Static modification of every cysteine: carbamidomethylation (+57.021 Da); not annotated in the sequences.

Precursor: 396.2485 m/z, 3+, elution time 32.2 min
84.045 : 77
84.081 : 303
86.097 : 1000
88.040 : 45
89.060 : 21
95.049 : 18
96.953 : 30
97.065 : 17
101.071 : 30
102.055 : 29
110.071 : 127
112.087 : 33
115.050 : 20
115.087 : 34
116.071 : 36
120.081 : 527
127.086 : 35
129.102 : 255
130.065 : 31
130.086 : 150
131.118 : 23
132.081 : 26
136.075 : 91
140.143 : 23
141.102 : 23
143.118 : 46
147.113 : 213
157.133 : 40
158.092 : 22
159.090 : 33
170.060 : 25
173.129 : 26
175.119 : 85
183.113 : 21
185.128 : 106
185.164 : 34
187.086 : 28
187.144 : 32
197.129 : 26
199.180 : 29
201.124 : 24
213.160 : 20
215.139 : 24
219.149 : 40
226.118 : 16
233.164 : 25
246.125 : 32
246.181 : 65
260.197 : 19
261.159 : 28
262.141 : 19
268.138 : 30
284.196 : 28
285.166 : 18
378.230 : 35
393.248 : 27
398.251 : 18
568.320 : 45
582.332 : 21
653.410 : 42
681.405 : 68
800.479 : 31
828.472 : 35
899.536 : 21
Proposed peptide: LQRPSVIFVK - confident
Mods: none
Molecular formula: C56H95N15O13
Calculated monoisotopic mass: 1185.7234 Da
Error: +0.2 ppm
Explained intensity: 66%
Backbone bonds with an ion: 6 of 9
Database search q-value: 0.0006
Precursor neutral mass: 1185.724 Da
Residues the ladder does not order: L1-R3, P4-S5
Peak labels:
84.045 : 77 <Q-NH3 immonium>
84.081 : 303 <K-NH3 immonium>
86.097 : 1000 <L/I immonium>
88.040 : 45 <?>
89.060 : 21 <?>
95.049 : 18 <?>
96.953 : 30 <?>
97.065 : 17 <?>
101.071 : 30 <Q immonium>
102.055 : 29 <?>
110.071 : 127 <?>
112.087 : 33 <R-NH3 immonium>
115.050 : 20 <?>
115.087 : 34 <?>
116.071 : 36 <?>
120.081 : 527 <F immonium>
127.086 : 35 <?>
129.102 : 255 <y1-H2O+>
130.065 : 31 <?>
130.086 : 150 <y1-NH3+>
131.118 : 23 <?>
132.081 : 26 <?>
136.075 : 91 <?>
140.143 : 23 <?>
141.102 : 23 <?>
143.118 : 46 <?>
147.113 : 213 <y1+>
157.133 : 40 <?>
158.092 : 22 <?>
159.090 : 33 <?>
170.060 : 25 <?>
173.129 : 26 <?>
175.119 : 85 <?>
183.113 : 21 <?>
185.128 : 106 <?>
185.164 : 34 <int(VI-CO)>
187.086 : 28 <?>
187.144 : 32 <?>
197.129 : 26 <y3++>
199.180 : 29 <?>
201.124 : 24 <?>
213.160 : 20 <int(VI)>
215.139 : 24 <?>
219.149 : 40 <?>
226.118 : 16 <?>
233.164 : 25 <int(IF-CO)>
246.125 : 32 <?>
246.181 : 65 <y2+>
260.197 : 19 <?>
261.159 : 28 <int(IF)>
262.141 : 19 <?>
268.138 : 30 <?>
284.196 : 28 <?>
285.166 : 18 <int(QR)>
378.230 : 35 <?>
393.248 : 27 <y3+>
398.251 : 18 <b3+>
568.320 : 45 <?>
582.332 : 21 <b5+>
653.410 : 42 <a6+>
681.405 : 68 <b6+>
800.479 : 31 <?>
828.472 : 35 <?>
899.536 : 21 <?>

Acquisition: For digestion, trypsin was used. Fragmentation was carried out by HCD.